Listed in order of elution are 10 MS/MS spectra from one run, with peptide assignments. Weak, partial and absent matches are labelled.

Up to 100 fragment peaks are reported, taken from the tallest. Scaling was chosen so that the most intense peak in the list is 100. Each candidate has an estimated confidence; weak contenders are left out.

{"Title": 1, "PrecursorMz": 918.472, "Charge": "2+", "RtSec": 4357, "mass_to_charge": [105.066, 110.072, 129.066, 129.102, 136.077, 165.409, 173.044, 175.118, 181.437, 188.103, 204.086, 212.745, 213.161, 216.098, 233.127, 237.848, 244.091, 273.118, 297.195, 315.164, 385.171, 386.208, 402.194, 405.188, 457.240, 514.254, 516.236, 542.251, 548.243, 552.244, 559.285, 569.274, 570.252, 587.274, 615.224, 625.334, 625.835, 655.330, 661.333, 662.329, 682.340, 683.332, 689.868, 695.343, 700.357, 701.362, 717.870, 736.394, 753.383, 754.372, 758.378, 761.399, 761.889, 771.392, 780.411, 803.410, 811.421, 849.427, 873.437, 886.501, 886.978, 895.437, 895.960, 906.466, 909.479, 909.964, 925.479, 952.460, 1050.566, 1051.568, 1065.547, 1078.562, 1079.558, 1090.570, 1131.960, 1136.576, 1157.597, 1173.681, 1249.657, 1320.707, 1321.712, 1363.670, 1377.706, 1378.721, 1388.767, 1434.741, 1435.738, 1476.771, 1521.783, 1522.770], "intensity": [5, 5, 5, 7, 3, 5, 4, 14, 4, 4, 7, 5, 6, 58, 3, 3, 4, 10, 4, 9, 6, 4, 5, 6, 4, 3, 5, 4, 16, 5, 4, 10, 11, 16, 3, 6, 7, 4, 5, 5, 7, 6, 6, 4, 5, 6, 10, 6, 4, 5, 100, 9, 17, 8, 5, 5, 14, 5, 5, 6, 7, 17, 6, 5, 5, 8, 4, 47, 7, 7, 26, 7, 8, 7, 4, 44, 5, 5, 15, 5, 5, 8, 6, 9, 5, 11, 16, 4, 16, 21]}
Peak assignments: 175.118 y1 | 548.243 y6 | 661.333 y7 | 758.378 y8 | 895.437 y9 | 952.460 y10 | 1065.547 y11 | 1136.576 y12 | 1249.657 y13 | 625.334 y13(2+) | 1320.707 y14 | 1377.706 y15 | 1434.741 y16 | 717.870 y16(2+) | 1521.783 y17 | 761.399 y17(2+) | 216.098 b2 | 315.164 b3 | 402.194 b4 | 516.236 b6 | 587.274 b7 | 700.357 b8 | 771.392 b9 | 1078.562 b12 | 273.118 y2-NH3 | 385.171 b4-NH3 | 569.274 b7-H2O | 570.252 b7-NH3 | 682.340 b8-H2O | 683.332 b8-NH3 | 753.383 b9-H2O | 754.372 b9-NH3 | 1157.597 b13-H2O | 736.394 b17-H2O(2+) | 188.103 a2 | 559.285 a7 | 1050.566 a12 | 909.479 precursor-H2O(2+) | 909.964 precursor-NH3(2+) | 129.066 internal GA | 110.072 imm(H) | 625.835 y13(2+) iso1 | 1051.568 a12 iso1 | 1079.558 b12 iso1 | 1321.712 y14 iso1 | 1378.721 y15 iso1 | 1435.738 y16 iso1
Hits:
#1 TNVSGGAIALGHPLGGSGS(fo)R: 60%
#2 TNVSGGAIALGHPLGGS(fo)GSR: 25%

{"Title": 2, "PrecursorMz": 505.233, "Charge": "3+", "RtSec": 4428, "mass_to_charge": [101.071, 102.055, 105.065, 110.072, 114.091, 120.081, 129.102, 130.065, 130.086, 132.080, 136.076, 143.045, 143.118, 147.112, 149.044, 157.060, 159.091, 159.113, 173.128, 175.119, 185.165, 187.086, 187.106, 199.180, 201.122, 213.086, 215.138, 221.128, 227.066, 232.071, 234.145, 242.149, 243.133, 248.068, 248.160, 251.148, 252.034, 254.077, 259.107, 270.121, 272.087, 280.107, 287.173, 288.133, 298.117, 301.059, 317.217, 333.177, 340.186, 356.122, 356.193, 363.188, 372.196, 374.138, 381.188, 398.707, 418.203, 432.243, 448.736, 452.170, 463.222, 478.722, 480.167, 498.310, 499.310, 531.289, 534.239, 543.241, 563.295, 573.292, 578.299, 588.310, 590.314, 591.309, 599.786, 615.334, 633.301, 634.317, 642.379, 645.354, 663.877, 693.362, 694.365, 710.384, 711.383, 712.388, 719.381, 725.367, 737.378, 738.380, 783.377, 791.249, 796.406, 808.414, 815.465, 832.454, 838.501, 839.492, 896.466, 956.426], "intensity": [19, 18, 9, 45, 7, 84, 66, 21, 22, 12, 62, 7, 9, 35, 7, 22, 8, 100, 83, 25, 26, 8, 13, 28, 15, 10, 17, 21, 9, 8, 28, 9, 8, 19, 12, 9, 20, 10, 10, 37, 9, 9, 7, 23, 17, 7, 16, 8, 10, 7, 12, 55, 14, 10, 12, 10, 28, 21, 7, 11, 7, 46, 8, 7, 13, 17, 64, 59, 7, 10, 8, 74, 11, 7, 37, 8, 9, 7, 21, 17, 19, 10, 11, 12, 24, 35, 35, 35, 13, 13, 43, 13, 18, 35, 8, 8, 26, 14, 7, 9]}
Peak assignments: 175.119 y1 | 418.203 y4 | 531.289 y5 | 588.310 y6 | 725.367 y7 | 363.188 y7(2+) | 796.406 y8 | 398.707 y8(2+) | 478.722 y9(2+) | 543.241 y10(2+) | 599.786 y11(2+) | 534.239 y10-H2O(2+) | 298.117 b2-H2O | 102.055 a1 | 288.133 a2 | 110.072 imm(H) | 159.091 imm(W)
Hits:
#1 EWIEC(cam)AHGIGGT(fo)R: 85%
Calculated mass: 1512.6780 Da; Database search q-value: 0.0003; Order not shown by the fragments: E1-W2, G10-T12

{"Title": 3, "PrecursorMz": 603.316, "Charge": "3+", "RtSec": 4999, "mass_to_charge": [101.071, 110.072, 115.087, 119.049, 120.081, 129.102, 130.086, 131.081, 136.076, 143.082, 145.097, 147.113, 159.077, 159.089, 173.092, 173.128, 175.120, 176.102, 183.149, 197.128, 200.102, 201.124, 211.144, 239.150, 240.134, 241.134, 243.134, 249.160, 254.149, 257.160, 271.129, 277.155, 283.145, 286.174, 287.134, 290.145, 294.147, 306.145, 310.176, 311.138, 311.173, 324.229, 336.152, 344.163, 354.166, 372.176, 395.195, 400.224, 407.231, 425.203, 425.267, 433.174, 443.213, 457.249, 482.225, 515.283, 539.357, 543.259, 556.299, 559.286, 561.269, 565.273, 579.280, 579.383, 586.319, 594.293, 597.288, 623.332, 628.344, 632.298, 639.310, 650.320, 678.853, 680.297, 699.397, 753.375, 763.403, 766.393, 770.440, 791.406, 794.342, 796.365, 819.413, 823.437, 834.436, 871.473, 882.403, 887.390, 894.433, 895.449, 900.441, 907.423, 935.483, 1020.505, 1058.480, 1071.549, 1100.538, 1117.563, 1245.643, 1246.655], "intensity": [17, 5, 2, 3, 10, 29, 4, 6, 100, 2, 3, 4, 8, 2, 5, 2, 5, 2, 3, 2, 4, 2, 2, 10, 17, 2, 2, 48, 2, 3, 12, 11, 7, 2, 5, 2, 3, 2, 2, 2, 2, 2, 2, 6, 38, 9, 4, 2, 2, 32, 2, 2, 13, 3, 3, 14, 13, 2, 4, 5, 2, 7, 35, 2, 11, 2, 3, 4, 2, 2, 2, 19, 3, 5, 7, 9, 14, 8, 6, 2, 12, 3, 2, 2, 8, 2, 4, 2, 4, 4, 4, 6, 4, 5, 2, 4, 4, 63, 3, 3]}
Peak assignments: 175.120 y1 | 565.273 y4 | 283.145 y4(2+) | 680.297 y5 | 794.342 y6 | 907.423 y7 | 1020.505 y8 | 1117.563 y9 | 559.286 y9(2+) | 1245.643 y10 | 623.332 y10(2+) | 766.393 y13(2+) | 277.155 b2 | 1100.538 y9-NH3 | 678.853 y11-NH3(2+) | 249.160 a2 | 287.134 internal SAQ | 324.229 internal PLL | 101.071 imm(Q) | 120.081 imm(F) | 136.076 imm(Y) | 1246.655 y10 iso1
Hits:
#1 YLSAQKPLLNDS(fo)QFR: 85%
Calculated mass: 1806.9264 Da; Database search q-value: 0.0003; Order not shown by the fragments: Y1-L2, S3-Q5, S12-F14

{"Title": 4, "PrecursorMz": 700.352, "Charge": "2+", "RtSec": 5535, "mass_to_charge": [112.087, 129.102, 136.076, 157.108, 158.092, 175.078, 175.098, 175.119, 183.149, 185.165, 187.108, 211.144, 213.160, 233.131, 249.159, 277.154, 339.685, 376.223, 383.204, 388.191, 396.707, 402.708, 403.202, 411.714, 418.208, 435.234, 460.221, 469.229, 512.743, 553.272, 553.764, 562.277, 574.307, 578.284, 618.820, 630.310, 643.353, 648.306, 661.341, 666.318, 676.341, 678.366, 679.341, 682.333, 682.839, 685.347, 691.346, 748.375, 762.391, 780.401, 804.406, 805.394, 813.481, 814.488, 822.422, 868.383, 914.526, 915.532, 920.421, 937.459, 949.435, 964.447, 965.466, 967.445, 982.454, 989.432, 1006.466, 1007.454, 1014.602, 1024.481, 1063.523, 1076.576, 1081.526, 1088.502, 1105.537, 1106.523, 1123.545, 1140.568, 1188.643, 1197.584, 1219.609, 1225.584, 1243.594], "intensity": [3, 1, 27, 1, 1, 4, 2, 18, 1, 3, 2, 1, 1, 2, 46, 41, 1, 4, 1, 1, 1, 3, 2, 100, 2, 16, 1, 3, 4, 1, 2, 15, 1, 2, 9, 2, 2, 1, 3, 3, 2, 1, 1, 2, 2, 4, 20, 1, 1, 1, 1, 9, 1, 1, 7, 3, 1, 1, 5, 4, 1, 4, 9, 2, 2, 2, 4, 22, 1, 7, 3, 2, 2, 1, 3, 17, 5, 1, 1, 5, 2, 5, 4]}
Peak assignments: 175.119 y1 | 435.234 y3 | 678.366 y5 | 383.204 y6(2+) | 822.422 y7 | 411.714 y7(2+) | 469.229 y8(2+) | 1024.481 y9 | 512.743 y9(2+) | 1123.545 y10 | 562.277 y10(2+) | 618.820 y11(2+) | 277.154 b2 | 376.223 b3 | 578.284 b5 | 965.466 b9 | 1225.584 b11 | 157.108 y1-H2O | 158.092 y1-NH3 | 418.208 y3-NH3 | 574.307 y4-NH3 | 661.341 y5-NH3 | 748.375 y6-NH3 | 804.406 y7-H2O | 805.394 y7-NH3 | 402.708 y7-H2O(2+) | 403.202 y7-NH3(2+) | 920.421 y8-NH3 | 460.221 y8-H2O(2+) | 1006.466 y9-H2O | 1007.454 y9-NH3 | 1105.537 y10-H2O | 1106.523 y10-NH3 | 553.272 y10-H2O(2+) | 553.764 y10-NH3(2+) | 1219.609 y11-NH3 | 249.159 a2 | 1197.584 a11 | 691.346 precursor-H2O(2+) | 185.165 internal LV-CO | 187.108 internal VS | 213.160 internal LV | 388.191 internal GSSR | 112.087 imm(R-NH3) | 136.076 imm(Y)
Hits:
#1 YLVSDGSSRPYR: 99%
Calculated mass: 1398.6892 Da; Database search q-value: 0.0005; Order not shown by the fragments: S8-R9, P10-Y11

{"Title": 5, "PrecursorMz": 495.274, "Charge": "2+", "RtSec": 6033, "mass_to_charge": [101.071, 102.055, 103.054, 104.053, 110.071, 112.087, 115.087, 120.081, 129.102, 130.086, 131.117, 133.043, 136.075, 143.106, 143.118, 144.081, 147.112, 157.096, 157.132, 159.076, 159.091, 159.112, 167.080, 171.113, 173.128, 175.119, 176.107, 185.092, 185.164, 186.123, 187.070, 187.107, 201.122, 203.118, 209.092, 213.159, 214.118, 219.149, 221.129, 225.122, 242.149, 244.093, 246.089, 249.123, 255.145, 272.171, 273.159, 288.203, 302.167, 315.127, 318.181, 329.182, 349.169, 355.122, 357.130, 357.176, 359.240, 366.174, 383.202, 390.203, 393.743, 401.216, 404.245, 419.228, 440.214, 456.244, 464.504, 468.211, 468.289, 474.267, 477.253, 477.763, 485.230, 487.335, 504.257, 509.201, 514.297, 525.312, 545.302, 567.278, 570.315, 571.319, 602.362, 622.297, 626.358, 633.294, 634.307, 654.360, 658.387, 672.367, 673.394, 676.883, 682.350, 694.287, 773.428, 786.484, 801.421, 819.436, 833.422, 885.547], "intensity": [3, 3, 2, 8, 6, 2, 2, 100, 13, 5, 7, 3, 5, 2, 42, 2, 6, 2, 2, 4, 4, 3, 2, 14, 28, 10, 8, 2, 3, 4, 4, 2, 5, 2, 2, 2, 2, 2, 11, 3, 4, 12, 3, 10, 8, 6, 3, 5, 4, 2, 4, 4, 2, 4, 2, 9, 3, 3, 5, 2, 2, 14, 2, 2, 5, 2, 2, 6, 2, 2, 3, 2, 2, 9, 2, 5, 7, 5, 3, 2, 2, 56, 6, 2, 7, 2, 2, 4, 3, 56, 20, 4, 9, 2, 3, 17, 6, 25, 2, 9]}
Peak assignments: 175.119 y1 | 272.171 y2 | 401.216 y3 | 514.297 y4 | 571.319 y5 | 672.367 y6 | 819.436 y7 | 171.113 b2 | 318.181 b3 | 419.228 b4 | 255.145 y2-NH3 | 383.202 y3-H2O | 654.360 y6-H2O | 801.421 y7-H2O | 143.118 a2 | 159.076 internal TG | 221.129 internal FT-CO | 249.123 internal FT | 112.087 imm(R-NH3) | 120.081 imm(F)
Hits:
#1 GLFTGLT(fo)PR: 90%
Calculated mass: 988.5342 Da; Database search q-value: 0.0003; Order not shown by the fragments: G1-L2

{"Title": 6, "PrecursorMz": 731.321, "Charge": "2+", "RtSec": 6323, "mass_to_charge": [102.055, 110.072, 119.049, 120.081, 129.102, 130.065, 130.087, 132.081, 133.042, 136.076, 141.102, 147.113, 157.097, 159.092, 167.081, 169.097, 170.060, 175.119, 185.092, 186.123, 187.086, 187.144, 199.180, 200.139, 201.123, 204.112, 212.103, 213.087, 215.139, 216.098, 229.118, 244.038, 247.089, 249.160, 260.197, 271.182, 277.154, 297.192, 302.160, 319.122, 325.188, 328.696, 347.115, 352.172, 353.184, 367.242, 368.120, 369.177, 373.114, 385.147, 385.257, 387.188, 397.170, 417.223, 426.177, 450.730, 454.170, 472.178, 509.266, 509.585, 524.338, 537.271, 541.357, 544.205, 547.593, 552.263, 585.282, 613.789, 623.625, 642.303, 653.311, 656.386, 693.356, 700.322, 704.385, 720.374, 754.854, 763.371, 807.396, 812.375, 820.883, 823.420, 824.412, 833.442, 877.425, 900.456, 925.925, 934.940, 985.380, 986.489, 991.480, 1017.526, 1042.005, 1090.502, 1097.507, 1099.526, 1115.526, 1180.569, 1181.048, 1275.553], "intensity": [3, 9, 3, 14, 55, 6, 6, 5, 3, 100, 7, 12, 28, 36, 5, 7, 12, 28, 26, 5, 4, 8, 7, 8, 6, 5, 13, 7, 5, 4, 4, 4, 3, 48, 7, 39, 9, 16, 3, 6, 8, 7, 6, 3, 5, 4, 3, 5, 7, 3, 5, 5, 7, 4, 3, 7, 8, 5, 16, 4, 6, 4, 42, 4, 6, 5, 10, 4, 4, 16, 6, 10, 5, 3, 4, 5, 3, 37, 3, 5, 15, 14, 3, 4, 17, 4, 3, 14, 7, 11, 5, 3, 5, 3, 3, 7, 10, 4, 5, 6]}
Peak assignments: 147.113 y1 | 552.263 y4 | 653.311 y5 | 823.420 y7 | 986.489 y8 | 1115.526 y9 | 1275.553 y10 | 347.115 b2 | 129.102 y1-H2O | 130.087 y1-NH3 | 387.188 y3-H2O | 1097.507 y9-H2O | 319.122 a2 | 102.055 imm(E) | 120.081 imm(F) | 133.042 imm(C(cam)) | 136.076 imm(Y) | 159.092 imm(W)
Hits:
#1 WC(cam)EYGLTFT(fo)EK: 70%

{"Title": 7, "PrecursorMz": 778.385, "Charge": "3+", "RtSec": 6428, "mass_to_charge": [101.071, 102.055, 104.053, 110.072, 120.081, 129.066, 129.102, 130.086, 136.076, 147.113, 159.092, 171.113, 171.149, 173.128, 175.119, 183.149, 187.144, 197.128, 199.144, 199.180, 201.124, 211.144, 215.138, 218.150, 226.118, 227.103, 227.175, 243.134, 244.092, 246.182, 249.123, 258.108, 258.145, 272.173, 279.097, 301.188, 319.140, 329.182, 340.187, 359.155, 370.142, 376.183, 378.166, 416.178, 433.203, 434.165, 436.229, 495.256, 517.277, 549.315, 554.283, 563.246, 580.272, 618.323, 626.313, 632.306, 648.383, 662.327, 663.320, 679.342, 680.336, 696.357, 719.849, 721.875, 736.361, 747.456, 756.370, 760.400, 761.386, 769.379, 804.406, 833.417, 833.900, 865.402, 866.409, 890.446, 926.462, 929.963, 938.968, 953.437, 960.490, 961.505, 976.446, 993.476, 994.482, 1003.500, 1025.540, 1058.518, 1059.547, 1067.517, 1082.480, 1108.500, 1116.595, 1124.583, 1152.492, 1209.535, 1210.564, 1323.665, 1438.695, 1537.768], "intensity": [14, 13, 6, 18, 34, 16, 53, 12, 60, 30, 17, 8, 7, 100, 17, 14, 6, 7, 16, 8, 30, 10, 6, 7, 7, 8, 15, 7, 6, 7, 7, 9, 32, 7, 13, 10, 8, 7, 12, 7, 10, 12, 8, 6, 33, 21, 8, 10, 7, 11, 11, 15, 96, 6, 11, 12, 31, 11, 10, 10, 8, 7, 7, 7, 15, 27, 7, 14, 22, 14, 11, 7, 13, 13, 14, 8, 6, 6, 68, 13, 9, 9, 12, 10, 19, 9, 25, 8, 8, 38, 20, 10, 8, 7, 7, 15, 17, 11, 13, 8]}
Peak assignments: 147.113 y1 | 246.182 y2 | 736.361 y6 | 865.402 y7 | 433.203 y7(2+) | 1108.500 y9 | 1209.535 y10 | 129.066 b2 | 436.229 b5 | 549.315 b6 | 648.383 b7 | 747.456 b8 | 1025.540 b10 | 129.102 y1-H2O | 130.086 y1-NH3 | 976.446 y8-NH3 | 101.071 a2 | 378.166 internal VYD | 102.055 imm(E) | 110.072 imm(H) | 120.081 imm(F) | 136.076 imm(Y) | 866.409 y7 iso1
Hits:
#1 GAHGIIVVYDVTDQES(fo)FNNVK: 75%

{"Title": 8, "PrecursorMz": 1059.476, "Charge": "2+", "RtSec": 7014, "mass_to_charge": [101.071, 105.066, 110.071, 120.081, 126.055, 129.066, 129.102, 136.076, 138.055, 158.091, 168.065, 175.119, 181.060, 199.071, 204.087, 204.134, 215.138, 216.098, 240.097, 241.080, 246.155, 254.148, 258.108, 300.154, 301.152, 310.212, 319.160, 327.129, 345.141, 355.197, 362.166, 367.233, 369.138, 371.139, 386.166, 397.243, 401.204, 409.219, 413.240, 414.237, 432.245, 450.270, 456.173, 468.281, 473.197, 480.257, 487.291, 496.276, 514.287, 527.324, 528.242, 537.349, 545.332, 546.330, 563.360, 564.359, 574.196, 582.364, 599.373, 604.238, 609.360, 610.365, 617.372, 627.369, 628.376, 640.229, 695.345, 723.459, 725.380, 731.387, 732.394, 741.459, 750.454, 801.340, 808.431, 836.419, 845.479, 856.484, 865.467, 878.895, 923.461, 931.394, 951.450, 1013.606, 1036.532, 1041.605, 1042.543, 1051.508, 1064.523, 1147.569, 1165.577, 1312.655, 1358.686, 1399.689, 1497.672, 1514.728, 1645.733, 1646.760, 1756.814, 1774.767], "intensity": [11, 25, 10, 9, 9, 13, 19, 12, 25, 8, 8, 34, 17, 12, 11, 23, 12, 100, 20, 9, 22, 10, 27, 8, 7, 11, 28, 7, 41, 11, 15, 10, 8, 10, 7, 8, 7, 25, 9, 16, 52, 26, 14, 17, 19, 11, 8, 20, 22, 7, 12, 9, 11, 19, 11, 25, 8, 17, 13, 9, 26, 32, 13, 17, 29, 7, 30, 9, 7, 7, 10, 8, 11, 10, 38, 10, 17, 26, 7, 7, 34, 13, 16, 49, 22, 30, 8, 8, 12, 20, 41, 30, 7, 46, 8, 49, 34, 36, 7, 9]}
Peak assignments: 175.119 y1 | 246.155 y2 | 409.219 y3 | 480.257 y4 | 695.345 y6 | 808.431 y7 | 923.461 y8 | 1036.532 y9 | 1165.577 y10 | 1312.655 y11 | 1399.689 y12 | 1514.728 y13 | 1645.733 y14 | 216.098 b2 | 345.141 b3 | 473.197 b4 | 604.238 b5 | 158.091 y1-NH3 | 1147.569 y10-H2O | 1497.672 y13-NH3 | 1756.814 y15-NH3 | 878.895 y15-NH3(2+) | 199.071 b2-NH3 | 327.129 b3-H2O | 456.173 b4-NH3 | 386.166 internal QEQ | 101.071 imm(Q) | 120.081 imm(F) | 136.076 imm(Y)
Hits:
#1 SQEQMDSFT(fo)LDINTAYAR: 90%
Calculated mass: 2116.9371 Da; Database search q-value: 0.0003; Order not shown by the fragments: S1-Q2, N13-T14

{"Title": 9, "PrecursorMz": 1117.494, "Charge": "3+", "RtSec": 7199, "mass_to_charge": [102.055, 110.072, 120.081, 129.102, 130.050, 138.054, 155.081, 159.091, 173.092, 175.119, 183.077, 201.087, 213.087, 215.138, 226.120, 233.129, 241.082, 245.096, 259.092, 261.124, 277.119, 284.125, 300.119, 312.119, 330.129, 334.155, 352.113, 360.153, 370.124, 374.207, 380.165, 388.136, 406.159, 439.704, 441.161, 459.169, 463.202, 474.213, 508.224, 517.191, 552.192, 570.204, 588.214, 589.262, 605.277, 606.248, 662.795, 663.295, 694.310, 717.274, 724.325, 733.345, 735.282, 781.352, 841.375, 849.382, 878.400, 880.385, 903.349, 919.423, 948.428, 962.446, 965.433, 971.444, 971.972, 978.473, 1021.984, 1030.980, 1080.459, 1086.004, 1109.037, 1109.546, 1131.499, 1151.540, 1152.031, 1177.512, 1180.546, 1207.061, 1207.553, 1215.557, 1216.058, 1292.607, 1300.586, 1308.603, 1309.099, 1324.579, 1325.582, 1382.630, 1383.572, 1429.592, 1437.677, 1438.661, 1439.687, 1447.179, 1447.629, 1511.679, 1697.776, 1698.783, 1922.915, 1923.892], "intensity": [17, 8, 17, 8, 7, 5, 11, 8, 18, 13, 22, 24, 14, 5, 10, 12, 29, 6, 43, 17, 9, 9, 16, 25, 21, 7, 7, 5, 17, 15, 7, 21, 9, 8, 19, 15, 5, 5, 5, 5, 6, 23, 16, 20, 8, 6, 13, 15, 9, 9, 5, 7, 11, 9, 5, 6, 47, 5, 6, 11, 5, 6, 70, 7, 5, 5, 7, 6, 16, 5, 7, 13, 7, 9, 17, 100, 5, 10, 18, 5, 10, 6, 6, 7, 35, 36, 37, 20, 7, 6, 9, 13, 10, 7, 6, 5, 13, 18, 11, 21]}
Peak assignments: 175.119 y1 | 226.120 y3(2+) | 334.155 y5(2+) | 724.325 y6 | 781.352 y7 | 878.400 y8 | 439.704 y8(2+) | 965.433 y9 | 1080.459 y10 | 1177.512 y11 | 589.262 y11(2+) | 1324.579 y12 | 662.795 y12(2+) | 1437.677 y13 | 1697.776 y15 | 1151.540 y20(2+) | 1215.557 y21(2+) | 1308.603 y22(2+) | 201.087 b2 | 330.129 b3 | 459.169 b4 | 588.214 b5 | 735.282 b6 | 474.213 y9-H2O(2+) | 1086.004 y19-NH3(2+) | 183.077 b2-H2O | 312.119 b3-H2O | 441.161 b4-H2O | 570.204 b5-H2O | 717.274 b6-H2O | 903.349 b7-H2O | 102.055 a1 | 173.092 a2 | 155.081 internal PG | 213.087 internal PD | 233.129 internal PY-CO | 241.082 internal EE-H2O | 259.092 internal EE | 261.124 internal PY | 277.119 internal EF | 300.119 internal PDS | 360.153 internal FPD | 370.124 internal EEE-H2O | 374.207 internal PYI | 380.165 internal NQH | 388.136 internal EEE | 406.159 internal EEF | 508.224 internal QNQH | 110.072 imm(H) | 120.081 imm(F) | 159.091 imm(W) | 663.295 y12(2+) iso1 | 1152.031 y20(2+) iso1 | 1216.058 y21(2+) iso1 | 1325.582 y12 iso1 | 1698.783 y15 iso1
Hits:
#1 EAEEEFWQNQHPQPYIFPDSPGGTS(fo)FER: 55%
#2 EAEEEFWQNQHPQPYIFPDSPGGT(fo)SFER: 30%

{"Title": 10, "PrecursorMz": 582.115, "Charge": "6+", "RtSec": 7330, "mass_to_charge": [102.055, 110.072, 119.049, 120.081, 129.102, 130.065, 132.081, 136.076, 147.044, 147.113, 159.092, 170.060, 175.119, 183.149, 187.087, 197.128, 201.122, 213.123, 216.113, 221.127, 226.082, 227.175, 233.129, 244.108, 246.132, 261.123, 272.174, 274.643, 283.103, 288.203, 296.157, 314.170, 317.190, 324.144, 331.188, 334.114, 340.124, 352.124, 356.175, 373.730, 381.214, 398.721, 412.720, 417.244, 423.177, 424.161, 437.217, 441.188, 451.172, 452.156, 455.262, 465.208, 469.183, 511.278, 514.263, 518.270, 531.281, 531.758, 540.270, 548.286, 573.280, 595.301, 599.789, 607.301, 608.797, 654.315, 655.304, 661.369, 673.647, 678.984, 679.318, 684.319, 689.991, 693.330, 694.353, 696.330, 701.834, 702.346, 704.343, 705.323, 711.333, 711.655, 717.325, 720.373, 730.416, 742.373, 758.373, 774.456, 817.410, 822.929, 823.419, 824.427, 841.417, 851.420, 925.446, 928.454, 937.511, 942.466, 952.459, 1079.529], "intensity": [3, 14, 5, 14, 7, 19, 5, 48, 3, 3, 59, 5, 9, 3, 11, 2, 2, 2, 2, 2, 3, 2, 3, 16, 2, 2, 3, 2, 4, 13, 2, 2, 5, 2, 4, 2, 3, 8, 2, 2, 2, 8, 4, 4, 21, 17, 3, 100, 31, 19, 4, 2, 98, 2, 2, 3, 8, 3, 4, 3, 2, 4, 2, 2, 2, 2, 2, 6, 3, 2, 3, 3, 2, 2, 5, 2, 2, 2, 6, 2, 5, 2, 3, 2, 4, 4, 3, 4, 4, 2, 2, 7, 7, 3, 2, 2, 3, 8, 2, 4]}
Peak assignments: 175.119 y1 | 288.203 y2 | 417.244 y3 | 531.281 y4 | 694.353 y5 | 841.417 y6 | 942.466 y7 | 1079.529 y8 | 540.270 y8(2+) | 608.797 y9(2+) | 701.834 y10(2+) | 758.373 y11(2+) | 952.459 y14(2+) | 673.647 y15(3+) | 261.123 b2 | 654.315 b5 | 711.333 b6 | 356.175 b6(2+) | 824.427 b7 | 412.720 b7(2+) | 937.511 b8 | 514.263 y4-NH3 | 823.419 y6-H2O | 925.446 y7-NH3 | 531.758 y8-NH3(2+) | 599.789 y9-H2O(2+) | 693.330 b6-H2O | 233.129 a2 | 661.369 internal PIE(me)HGI | 102.055 imm(E) | 110.072 imm(H) | 120.081 imm(F) | 136.076 imm(Y) | 159.092 imm(W)
Hits:
#1 YPIE(me)HGIITNW(ox)DDMEKIWHHTFYNELR: 50%
#2 YPIE(me)HGIITNWDDM(ox)EKIWHHTFYNELR: 35%

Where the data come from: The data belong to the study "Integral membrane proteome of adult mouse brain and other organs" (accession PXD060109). This one is from Mus musculus. Label-free quantitative proteomics of integral membrane fractions from brain and other organs of adult wild-type mice, used to compare the abundance of calcium transport systems (PMCA, NCX, SERCA) across tissues. There is one run per tissue. Experimental condition: genotype: wild type; material: heart; extract: integral membrane fraction (carbonate-extracted); time: adult. Protease used: trypsin.